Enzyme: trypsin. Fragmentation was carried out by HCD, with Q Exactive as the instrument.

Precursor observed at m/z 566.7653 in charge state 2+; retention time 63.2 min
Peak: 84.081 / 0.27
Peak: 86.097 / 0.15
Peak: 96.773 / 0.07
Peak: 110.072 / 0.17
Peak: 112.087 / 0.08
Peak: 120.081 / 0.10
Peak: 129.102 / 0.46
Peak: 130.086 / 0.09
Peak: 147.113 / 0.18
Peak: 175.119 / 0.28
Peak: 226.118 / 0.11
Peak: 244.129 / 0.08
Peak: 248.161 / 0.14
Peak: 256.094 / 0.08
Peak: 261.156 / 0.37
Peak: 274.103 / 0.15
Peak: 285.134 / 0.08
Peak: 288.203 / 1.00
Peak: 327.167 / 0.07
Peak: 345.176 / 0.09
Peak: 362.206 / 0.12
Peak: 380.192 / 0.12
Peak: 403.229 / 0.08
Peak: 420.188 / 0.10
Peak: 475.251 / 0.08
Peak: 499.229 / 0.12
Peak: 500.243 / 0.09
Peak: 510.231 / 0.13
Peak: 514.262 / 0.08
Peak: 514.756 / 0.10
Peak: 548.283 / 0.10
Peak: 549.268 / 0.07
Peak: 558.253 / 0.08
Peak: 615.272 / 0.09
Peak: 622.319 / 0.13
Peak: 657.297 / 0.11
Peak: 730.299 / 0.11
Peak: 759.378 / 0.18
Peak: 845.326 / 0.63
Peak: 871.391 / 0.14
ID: RDLDDDDLR
Confidence: 99%
Close rivals: none found
PTMs: none | Molecular formula: C44H73N15O20 | Monoisotopic mass: 1131.5156 Da | Mass error: +0.4 ppm | Share of listed intensity explained: 39% | Bonds covered: 5 of 8 | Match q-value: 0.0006 | Peptide ends: one end was not made by the enzyme | Residues the ladder does not order: R1-D4
Peaks accounted for: 86.097: immonium L/I | 112.087: immonium R-NH3 | 175.119: y1 | 288.203: y2 | 403.229: y3 | 500.243: b4 | 558.253: prec-NH3++ | 615.272: b5 | 730.299: b6 | 845.326: b7